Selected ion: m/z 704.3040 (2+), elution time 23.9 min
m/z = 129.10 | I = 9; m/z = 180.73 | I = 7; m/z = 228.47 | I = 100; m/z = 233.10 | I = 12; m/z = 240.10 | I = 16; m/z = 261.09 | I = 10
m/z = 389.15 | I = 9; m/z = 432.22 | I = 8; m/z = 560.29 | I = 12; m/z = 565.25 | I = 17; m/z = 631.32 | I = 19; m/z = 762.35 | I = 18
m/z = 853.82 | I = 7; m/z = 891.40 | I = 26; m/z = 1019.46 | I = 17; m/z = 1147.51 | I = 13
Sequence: MEQQEMAQQER, probability 0.99
Modifications: none | Elemental formula: C54H90N18O22S2 | Calculated mass: 1406.5918 Da | Intensity explained: 54% | Backbone bonds with an ion: 7 of 10 | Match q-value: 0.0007 | Source protein: Ribosomal RNA processing protein 36 homolog (RRP36, Q96EU6) | Protein's organism: Homo sapiens | Residues the ladder does not order: M1-E2, Q9-R11
What each peak is: 432.22 y3; 560.29 y4; 631.32 y5; 762.35 y6; 891.40 y7; 1019.46 y8; 1147.51 y9; 261.09 b2; 389.15 b3; 565.25 y9-18^2; 233.10 a2

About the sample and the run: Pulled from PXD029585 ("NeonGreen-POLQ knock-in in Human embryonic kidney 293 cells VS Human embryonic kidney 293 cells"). Taxon: Homo sapiens. Protein cleavage by trypsin. Which instrument and fragmentation? Orbitrap Exploris 480 and HCD.